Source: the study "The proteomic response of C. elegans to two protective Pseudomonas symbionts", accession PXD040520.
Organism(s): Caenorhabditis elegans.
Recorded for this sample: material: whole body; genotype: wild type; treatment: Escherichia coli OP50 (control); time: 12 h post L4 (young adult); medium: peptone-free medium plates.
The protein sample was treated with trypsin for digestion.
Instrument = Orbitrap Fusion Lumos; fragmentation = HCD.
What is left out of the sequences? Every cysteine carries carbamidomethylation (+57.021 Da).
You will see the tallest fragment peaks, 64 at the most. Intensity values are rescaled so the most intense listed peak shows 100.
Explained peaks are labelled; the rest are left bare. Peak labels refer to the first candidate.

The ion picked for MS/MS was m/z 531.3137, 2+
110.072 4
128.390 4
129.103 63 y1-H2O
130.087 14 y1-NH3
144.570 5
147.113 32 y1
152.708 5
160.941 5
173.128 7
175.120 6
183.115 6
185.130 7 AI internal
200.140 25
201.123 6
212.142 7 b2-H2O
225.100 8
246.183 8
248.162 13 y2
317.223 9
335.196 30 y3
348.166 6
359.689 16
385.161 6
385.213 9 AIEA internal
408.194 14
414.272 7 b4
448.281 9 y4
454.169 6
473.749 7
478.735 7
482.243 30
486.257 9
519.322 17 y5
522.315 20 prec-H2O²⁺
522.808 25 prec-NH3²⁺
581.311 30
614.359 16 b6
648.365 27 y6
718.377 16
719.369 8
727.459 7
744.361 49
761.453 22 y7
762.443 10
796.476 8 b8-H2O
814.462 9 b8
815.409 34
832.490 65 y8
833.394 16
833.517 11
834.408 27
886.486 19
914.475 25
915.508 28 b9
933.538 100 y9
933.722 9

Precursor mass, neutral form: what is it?
1060.613 Da, obtained as 2 × (m/z − 1.00728).

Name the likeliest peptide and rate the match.
- KTAIEAISTK, 0.99

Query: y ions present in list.
y1, y2, y3, y4, y5, y6, y7, y8 and y9.

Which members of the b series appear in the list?
b4, b6, b8 and b9.

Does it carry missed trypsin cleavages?
It contains 1, located after K1.